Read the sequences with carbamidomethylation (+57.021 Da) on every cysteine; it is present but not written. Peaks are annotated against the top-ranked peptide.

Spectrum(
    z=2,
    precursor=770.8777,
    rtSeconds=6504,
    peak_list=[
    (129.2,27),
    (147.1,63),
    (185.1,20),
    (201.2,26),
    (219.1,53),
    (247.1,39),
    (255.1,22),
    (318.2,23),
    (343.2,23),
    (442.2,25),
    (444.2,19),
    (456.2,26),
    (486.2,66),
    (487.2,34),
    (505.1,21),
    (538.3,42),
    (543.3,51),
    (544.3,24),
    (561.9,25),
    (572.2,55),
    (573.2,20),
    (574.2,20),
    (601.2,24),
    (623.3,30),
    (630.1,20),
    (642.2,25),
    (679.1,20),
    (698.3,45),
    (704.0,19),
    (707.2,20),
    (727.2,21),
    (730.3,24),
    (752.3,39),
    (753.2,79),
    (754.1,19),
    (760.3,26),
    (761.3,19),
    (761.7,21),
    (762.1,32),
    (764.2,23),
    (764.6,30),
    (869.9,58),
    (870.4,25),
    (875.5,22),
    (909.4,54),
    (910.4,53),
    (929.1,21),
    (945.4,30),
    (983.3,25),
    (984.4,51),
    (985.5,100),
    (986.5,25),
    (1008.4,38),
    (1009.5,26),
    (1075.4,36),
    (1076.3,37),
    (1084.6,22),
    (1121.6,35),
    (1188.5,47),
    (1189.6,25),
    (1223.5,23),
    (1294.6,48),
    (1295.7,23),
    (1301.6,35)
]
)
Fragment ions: 129.2: y1-H2O, 147.1: y1, 219.1: a2, 247.1: b2, 318.2: b3, 760.3: y7, 762.1: parent-H2O²⁺, 764.2: b7-NH3, 945.4: y9, 1223.5: y11, 1294.6: y12, 1295.7: y12 iso1
Proposed peptide: M(ox)VADYANASVGLWK - fairly confident
Molecular formula: C69H105N17O21S
Share of listed intensity explained: 19%
Cleavages seen: 5 of 13
Taxon: Mus musculus

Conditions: Sample organism: Mus musculus. Proteins were digested with trypsin. Instrument and fragmentation method: Orbitrap Fusion Lumos, HCD. MS2 resolution: low (0.5 m/z tolerance).